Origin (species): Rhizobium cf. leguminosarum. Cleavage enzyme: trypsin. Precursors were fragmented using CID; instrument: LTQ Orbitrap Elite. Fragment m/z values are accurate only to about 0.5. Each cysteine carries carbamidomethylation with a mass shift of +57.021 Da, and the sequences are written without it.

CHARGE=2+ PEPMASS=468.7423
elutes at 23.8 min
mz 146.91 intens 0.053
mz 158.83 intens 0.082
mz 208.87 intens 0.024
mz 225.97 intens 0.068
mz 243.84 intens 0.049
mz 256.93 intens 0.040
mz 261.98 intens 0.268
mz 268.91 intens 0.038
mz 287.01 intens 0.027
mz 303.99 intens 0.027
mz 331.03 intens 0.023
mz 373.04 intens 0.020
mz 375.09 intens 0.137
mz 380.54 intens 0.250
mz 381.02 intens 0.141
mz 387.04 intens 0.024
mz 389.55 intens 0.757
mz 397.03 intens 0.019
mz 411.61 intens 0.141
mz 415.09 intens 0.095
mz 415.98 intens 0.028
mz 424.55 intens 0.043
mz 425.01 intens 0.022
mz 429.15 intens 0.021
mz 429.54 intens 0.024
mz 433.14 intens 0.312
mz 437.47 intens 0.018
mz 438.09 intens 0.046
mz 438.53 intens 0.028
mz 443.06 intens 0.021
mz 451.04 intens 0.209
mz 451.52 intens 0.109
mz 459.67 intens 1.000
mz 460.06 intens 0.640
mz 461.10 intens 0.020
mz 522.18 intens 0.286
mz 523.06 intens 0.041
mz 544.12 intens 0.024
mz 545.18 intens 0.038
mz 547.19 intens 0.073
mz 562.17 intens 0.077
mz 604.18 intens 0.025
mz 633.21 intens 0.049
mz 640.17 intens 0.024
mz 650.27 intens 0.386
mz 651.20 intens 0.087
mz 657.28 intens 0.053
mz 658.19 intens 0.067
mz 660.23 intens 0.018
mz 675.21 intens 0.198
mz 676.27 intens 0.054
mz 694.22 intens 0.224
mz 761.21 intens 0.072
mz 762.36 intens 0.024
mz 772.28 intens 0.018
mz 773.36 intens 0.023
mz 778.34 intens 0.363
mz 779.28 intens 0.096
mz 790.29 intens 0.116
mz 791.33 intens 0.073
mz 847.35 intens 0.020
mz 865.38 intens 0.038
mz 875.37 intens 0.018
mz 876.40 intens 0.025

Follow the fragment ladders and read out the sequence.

Precursor record: m/z 468.7423 | charge 2+ | neutral mass 935.470 Da.

y ions read from the C-terminal end; the starting point is water plus a proton (19.018):
y1 146.91: +127.89 = K/Q
y2 261.98: +115.07 = D
y3 375.09: +113.11 = L/I
y4 522.18: +147.09 = F
y5 650.27: +128.09 = K/Q
y6 778.34: +128.07 = K/Q
y7 865.38: +87.04 = S
Delta (MH+ - last y): 71.10 = A

Series: b; read from: N-terminus; start: a proton (1.007):
b2 158.83: +157.82 = a gap that may be A + S, or G + T (this step gives no order)
b3 287.01: +128.18 = K/Q
b4 415.09: +128.08 = K/Q
b5 562.17: +147.08 = F
b6 675.21: +113.04 = L/I
b7 790.29: +115.08 = D
From the last b ion to the whole peptide (MH+ - H2O): 128.18 = K/Q

Answer: the peptide is ASQQFLDK, with calculated mass 935.471 Da. The masses do not tell L from I or K from Q, so that choice is not read from the ladders.

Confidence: 99%
Peaks accounted for: 146.91 -> y1, 261.98 -> y2, 375.09 -> y3, 522.18 -> y4, 650.27 -> y5, 778.34 -> y6, 389.55 -> y6++, 865.38 -> y7, 433.14 -> y7++, 158.83 -> b2, 287.01 -> b3, 415.09 -> b4, 562.17 -> b5, 675.21 -> b6, 790.29 -> b7, 633.21 -> y5-NH3, 761.21 -> y6-NH3, 847.35 -> y7-H2O, 544.12 -> b5-H2O, 545.18 -> b5-NH3, 657.28 -> b6-H2O, 658.19 -> b6-NH3, 772.28 -> b7-H2O, 459.67 -> p-H2O++, 415.98 -> b4 M+1, 523.06 -> y4 M+1, 651.20 -> y5 M+1, 676.27 -> b6 M+1, 779.28 -> y6 M+1, 791.33 -> b7 M+1